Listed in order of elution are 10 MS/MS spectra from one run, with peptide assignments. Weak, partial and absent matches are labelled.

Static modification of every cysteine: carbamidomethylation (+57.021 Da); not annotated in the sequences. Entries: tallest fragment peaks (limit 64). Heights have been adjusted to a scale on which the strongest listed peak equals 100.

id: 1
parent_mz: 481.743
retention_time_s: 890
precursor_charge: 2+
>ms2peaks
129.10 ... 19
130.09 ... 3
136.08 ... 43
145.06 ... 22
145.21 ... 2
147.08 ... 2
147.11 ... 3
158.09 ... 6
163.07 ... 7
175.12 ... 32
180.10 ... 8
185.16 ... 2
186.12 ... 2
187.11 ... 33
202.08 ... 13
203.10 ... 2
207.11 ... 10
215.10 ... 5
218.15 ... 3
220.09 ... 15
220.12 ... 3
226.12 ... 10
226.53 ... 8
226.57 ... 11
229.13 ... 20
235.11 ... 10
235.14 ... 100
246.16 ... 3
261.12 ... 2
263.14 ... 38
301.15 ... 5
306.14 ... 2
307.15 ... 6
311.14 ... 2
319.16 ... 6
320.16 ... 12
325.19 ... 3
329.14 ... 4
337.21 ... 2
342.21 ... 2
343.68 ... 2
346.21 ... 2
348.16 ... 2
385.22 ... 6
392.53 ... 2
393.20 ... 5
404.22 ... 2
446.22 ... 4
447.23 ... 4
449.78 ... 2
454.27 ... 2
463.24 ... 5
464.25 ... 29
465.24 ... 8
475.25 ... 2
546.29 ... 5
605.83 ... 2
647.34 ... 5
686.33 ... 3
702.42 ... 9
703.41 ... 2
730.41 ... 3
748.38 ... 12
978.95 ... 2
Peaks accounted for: {"y1-H2O+": 129.10, "y1-NH3+": 130.09, "y1+": 147.11, "a2+": 187.11, "b2+": 215.10, "y2+": 218.15, "y3+": 346.21, "y4+": 475.25, "y5+": 546.29, "y6+": 647.34, "y7+": 748.38}
What it could be:
1. DVTTAEQAK (90%)

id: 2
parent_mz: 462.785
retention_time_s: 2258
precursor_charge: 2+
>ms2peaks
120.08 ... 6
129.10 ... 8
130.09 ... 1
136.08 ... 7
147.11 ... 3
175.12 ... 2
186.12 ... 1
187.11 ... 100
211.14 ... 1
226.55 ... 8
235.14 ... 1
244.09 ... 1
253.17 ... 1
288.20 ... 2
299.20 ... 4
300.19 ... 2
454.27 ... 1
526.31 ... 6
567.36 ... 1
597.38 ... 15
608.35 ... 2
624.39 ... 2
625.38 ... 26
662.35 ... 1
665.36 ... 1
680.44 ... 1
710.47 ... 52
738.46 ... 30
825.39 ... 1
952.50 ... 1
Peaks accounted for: {"y2+": 187.11, "internal-IP": 211.14, "b2-NH3+": 253.17, "y3+": 300.19, "precursor-NH3++": 454.27, "b5+": 526.31, "a6+": 597.38, "b6-NH3+": 608.35, "b6+": 625.38, "a7+": 710.47, "b7+": 738.46}
What it could be:
1. LRAQGVIPA (99%)

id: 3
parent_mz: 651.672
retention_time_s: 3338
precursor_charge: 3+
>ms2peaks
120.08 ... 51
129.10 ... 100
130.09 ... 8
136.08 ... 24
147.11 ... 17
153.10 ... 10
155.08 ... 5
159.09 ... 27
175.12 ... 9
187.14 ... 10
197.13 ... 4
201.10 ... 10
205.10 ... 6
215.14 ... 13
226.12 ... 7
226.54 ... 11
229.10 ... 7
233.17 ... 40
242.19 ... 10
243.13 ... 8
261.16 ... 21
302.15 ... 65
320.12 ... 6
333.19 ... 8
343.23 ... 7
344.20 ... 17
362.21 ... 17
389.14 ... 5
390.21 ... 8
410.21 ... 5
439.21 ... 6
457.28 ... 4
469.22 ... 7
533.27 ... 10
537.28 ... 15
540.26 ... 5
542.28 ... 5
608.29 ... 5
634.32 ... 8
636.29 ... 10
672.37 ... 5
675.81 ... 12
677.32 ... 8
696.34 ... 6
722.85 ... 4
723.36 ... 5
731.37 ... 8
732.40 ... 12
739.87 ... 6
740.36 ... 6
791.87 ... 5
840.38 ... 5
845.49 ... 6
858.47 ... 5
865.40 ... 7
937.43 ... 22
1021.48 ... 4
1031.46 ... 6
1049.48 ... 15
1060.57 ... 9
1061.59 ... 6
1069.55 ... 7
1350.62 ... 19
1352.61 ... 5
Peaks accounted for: {"immonium F": 120.08, "immonium Y": 136.08, "internal-PG": 155.08, "immonium W": 159.09, "internal-TL-CO": 187.14, "internal-TL-H2O": 197.13, "y1+": 205.10, "internal-TL": 215.14, "internal-PGA": 226.12, "a2+": 233.17, "internal-LK": 242.19, "b2+": 261.16, "y2+": 302.15, "internal-TLK": 343.23, "b3-H2O+": 344.20, "b3+": 362.21, "y3+": 439.21, "b4-H2O+": 457.28, "y7++": 469.22, "y4+": 540.26, "internal-PYHTH": 636.29, "y12++": 675.81, "y5+": 677.32, "y13++": 739.87, "y6+": 840.38, "y7+": 937.43, "y12+": 1350.62}
What it could be:
1. LFTLKPGASTPYHTHPW (99%)

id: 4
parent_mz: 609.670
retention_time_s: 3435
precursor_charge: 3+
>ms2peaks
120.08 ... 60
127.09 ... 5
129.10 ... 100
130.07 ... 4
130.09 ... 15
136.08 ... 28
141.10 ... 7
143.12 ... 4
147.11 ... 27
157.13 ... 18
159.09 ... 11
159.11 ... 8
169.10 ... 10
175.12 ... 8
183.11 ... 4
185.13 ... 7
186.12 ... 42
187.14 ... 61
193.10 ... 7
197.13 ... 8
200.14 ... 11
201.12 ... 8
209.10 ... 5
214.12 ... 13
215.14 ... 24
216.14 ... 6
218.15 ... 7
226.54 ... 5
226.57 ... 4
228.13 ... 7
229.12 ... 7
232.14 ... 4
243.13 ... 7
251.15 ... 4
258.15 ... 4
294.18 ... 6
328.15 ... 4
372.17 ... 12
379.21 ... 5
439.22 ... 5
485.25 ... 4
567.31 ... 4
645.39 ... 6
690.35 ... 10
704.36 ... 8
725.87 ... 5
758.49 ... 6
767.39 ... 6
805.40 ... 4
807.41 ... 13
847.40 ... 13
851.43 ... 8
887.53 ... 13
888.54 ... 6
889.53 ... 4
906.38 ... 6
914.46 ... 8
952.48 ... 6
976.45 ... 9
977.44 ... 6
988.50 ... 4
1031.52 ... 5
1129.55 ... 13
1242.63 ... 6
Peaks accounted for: {"y1-H2O+": 129.10, "y1-NH3+": 130.09, "y1+": 147.11, "a2+": 186.12, "y2-H2O+": 200.14, "y2-NH3+": 201.12, "b2+": 214.12, "y2+": 218.15, "y6+": 645.39, "y7+": 758.49, "y8+": 887.53}
What it could be:
1. NVNLGTNNIEIADKIAK (90%)

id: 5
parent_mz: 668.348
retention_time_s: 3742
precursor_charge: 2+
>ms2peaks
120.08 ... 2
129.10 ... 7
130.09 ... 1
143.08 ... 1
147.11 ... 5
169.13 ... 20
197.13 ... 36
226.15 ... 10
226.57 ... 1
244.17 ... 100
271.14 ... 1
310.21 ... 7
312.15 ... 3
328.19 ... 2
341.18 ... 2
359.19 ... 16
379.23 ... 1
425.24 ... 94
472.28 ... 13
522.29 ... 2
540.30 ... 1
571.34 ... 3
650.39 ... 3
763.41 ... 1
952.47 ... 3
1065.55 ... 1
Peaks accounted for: {"b2+": 143.08, "b3+": 271.14, "y6-NH3+": 763.41, "y8+": 952.47, "y9+": 1065.55}
What it could be:
1. AAQIGDTDYLLR (50%)

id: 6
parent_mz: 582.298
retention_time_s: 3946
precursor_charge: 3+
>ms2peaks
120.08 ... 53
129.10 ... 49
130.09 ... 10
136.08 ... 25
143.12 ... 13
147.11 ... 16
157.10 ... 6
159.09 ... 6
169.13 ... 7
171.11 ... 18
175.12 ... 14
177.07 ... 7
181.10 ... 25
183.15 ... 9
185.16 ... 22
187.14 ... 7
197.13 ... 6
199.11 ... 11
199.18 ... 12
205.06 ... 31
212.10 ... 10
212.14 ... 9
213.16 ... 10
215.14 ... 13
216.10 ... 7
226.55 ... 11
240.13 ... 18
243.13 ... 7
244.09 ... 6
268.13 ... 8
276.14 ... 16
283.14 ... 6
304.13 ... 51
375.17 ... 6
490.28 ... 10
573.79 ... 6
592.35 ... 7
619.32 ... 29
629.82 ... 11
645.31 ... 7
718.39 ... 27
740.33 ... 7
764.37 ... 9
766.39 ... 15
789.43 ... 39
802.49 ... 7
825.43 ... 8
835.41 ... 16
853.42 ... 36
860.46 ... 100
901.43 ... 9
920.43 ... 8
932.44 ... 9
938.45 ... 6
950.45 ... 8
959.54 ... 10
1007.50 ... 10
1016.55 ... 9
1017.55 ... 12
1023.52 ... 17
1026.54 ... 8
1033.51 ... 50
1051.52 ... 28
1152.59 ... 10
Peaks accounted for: {"immonium F": 120.08, "y1+": 175.12, "b12++": 619.32, "y11++": 629.82, "y7+": 764.37, "y8+": 901.43}
What it could be:
1. TSQGIPFLHAGQDFAR (55%)

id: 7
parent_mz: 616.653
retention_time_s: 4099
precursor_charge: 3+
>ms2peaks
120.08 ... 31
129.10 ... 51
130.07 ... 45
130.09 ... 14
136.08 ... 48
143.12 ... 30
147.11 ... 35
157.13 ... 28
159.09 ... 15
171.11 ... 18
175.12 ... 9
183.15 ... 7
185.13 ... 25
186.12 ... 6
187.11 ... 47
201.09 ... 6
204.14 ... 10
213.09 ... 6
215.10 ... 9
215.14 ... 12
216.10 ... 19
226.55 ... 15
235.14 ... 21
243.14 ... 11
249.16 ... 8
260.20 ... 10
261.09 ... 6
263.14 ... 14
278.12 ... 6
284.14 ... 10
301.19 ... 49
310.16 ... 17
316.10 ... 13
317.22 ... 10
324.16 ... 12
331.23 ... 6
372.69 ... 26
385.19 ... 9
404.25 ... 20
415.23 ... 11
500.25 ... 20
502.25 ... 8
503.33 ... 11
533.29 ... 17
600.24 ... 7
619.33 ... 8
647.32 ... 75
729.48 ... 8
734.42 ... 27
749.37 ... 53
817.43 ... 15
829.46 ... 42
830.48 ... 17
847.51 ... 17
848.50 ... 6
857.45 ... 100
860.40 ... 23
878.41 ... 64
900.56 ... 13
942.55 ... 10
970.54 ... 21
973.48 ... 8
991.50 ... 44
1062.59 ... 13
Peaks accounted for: {"immonium F": 120.08, "y1-H2O+": 129.10, "y1-NH3+": 130.09, "internal-GI-CO": 143.12, "y1+": 147.11, "internal-GI": 171.11, "a2+": 187.11, "b2+": 215.10, "internal-IE-CO": 215.14, "internal-IE": 243.14, "y2+": 260.20, "y3+": 317.22, "b5++": 324.16, "b6++": 372.69, "y4+": 404.25, "b4+": 500.25, "y5+": 533.29, "b5+": 647.32, "y7+": 749.37, "y14++": 817.43, "a7+": 829.46, "b7+": 857.45, "y8-H2O+": 860.40, "y8+": 878.41, "a8+": 942.55, "b8+": 970.54, "y9-H2O+": 973.48, "y9+": 991.50}
What it could be:
1. DVERFPIIETDESGIK (99%)

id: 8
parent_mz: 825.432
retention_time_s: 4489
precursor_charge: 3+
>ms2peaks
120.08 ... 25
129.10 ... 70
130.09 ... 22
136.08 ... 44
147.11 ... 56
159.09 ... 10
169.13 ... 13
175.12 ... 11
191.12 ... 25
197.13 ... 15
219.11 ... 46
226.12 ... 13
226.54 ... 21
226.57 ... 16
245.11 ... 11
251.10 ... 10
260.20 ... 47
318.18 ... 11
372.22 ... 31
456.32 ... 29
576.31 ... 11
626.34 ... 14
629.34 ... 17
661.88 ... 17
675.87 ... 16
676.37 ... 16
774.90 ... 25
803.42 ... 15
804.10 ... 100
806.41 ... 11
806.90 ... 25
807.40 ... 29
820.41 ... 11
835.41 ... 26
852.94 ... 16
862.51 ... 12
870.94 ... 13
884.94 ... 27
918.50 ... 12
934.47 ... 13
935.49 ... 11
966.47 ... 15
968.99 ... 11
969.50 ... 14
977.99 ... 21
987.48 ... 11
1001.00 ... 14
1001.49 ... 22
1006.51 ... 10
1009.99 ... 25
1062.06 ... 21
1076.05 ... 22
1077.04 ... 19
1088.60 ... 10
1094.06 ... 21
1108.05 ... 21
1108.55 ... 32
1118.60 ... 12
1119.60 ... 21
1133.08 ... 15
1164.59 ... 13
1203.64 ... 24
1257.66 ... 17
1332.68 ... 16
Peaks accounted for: {"y1-H2O+": 129.10, "y1-NH3+": 130.09, "immonium Y": 136.08, "y1+": 147.11, "immonium W": 159.09, "y2+": 260.20, "y4+": 456.32, "b10++": 626.34, "b11++": 675.87, "b11++ isotope": 676.37, "precursor-CH4SO+++": 804.10, "b13++": 806.90, "b13++ isotope": 807.40, "b14++": 835.41, "y8+": 862.51, "b15++": 884.94, "b16++": 966.47, "b17-NH3++": 1001.49, "b17++": 1009.99, "y19-NH3++": 1094.06, "b19++": 1108.05, "b19++ isotope": 1108.55, "b20++": 1164.59}
What it could be:
1. RNERPEIGWIVM(ox)DGVYSPVLK (90%)

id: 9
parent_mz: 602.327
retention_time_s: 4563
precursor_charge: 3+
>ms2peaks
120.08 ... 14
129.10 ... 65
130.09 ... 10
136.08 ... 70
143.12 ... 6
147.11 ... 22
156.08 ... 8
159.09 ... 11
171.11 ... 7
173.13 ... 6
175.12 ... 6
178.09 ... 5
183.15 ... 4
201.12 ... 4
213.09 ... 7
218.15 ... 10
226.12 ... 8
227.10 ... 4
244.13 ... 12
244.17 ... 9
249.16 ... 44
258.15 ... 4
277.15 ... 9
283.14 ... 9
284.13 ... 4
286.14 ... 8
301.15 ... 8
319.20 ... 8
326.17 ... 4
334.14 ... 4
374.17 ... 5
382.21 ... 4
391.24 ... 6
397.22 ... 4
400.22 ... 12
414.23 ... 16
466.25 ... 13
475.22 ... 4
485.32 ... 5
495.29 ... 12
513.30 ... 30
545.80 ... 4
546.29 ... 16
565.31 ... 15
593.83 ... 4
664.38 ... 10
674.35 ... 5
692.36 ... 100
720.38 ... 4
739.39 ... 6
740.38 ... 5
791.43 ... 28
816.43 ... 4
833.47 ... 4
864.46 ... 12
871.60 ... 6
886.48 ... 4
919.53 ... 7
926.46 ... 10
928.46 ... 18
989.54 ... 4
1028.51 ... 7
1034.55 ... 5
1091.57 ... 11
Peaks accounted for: {"immonium F": 120.08, "immonium Y": 136.08, "y1+": 175.12, "internal-PDI": 326.17, "y9++": 545.80, "y4+": 565.31, "y5+": 664.38, "b6+": 816.43, "y8+": 989.54, "b8+": 1028.51}
What it could be:
1. KLYFYTPDIVVYQR (55%)

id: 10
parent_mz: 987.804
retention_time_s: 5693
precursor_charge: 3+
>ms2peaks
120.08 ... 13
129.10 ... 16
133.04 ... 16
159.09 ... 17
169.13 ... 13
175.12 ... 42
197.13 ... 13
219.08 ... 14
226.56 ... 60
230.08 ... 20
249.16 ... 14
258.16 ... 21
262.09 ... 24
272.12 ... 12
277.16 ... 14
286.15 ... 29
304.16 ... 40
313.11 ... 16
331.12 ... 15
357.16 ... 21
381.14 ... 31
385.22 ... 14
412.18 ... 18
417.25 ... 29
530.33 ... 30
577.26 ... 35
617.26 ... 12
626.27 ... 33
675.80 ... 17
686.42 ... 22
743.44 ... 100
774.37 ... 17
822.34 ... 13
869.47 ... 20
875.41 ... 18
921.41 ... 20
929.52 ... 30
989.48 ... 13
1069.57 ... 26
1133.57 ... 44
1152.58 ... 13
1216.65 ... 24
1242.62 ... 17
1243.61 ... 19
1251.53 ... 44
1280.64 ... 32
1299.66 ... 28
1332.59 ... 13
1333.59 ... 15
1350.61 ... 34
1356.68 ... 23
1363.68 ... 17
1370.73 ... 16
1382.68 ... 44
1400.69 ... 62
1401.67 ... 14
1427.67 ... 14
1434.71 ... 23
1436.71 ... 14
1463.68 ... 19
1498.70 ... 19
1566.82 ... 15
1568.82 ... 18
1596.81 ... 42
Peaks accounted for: {"immonium F": 120.08, "immonium W": 159.09, "y1+": 175.12, "b2+": 230.08, "y2-H2O+": 286.15, "y2+": 304.16, "b3-H2O+": 313.11, "b3+": 331.12, "b4-H2O+": 412.18, "y3+": 417.25, "y4+": 530.33, "b12-H2O++": 617.26, "b12++": 626.27, "b13++": 675.80, "b7+": 774.37, "b8+": 875.41, "b12+": 1251.53, "b13-H2O+": 1332.59, "b13-NH3+": 1333.59, "b13+": 1350.61, "y12+": 1427.67, "b14+": 1463.68, "y13+": 1498.70}
What it could be:
1. NDTVSKETSSSDVIAMFMSWGGTLIER (90%)

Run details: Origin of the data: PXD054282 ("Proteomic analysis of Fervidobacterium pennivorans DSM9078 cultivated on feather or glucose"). Organism(s): Fervidobacterium pennivorans DSM 9078. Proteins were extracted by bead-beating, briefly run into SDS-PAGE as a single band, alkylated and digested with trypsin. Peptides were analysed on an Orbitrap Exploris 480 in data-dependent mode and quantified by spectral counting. Recorded for this sample: strain: DSM 9078; genome: CP003260. The proteins underwent trypsin digestion. The instrument was Orbitrap Exploris 480.